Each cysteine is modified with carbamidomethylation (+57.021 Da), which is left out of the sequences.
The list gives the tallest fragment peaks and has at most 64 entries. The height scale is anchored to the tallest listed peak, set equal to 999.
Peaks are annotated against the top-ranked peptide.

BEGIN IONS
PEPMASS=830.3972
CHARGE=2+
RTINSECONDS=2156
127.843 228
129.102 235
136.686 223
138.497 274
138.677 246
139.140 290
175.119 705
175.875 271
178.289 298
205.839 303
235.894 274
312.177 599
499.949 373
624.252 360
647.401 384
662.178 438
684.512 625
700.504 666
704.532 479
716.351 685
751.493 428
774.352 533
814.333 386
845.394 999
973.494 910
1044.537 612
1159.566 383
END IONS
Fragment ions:
y1: 175.119
y2: 312.177
y5: 716.351
y6: 845.394
y7: 973.494
y8: 1044.537
y9: 1159.566
Rank 1: LGGGSEDAKEIM[+31.9898]QHR, fair

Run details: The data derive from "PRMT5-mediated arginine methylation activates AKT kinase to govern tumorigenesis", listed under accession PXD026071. Species sampled: Homo sapiens. Sample conditions: strain: HEK293T; material: cells; genotype: HA-AKT1 overexpression; time: 48 h post transfection; extract: HA immunoprecipitation, AKT1 gel band. Cleaved with trypsin. Run on Orbitrap Fusion Lumos, fragmented with HCD.